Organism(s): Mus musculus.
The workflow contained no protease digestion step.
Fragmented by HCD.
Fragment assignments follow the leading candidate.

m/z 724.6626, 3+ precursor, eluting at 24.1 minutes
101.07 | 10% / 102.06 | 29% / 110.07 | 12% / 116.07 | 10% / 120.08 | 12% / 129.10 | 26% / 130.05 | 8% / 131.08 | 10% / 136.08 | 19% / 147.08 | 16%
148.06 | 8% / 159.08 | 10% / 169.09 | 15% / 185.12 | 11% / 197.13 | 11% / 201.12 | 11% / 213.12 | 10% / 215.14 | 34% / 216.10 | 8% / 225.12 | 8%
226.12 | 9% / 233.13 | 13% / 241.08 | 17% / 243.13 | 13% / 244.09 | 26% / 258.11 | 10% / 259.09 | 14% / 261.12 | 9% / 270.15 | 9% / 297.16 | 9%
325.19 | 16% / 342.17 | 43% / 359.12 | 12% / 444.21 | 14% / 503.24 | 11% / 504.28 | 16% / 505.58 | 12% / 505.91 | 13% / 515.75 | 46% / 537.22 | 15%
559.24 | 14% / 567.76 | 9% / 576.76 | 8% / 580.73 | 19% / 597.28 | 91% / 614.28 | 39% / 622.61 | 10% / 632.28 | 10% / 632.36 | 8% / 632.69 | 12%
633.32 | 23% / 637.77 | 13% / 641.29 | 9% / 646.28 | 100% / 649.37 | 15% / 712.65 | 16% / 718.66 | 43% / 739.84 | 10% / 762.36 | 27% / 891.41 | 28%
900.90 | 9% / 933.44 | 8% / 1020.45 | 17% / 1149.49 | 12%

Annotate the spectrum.
504.28 y4
633.32 y5 +E
762.36 y6 +E
891.41 y7 +E
1020.45 y8 +E
1149.49 y9 +E
900.90 y14++
243.13 b2 +EL
576.76 b9++
641.29 b10++ +E
201.12 y2-H2O
225.12 b2-H2O
503.24 b8-H2O++
567.76 b9-H2O++
632.28 b10-H2O++
102.06 a1
215.14 a2
718.66 p-H2O+++
101.07 immonium Q
110.07 immonium H

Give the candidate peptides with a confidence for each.
ELEHKQEEEEEEEERLS (prob. 99%)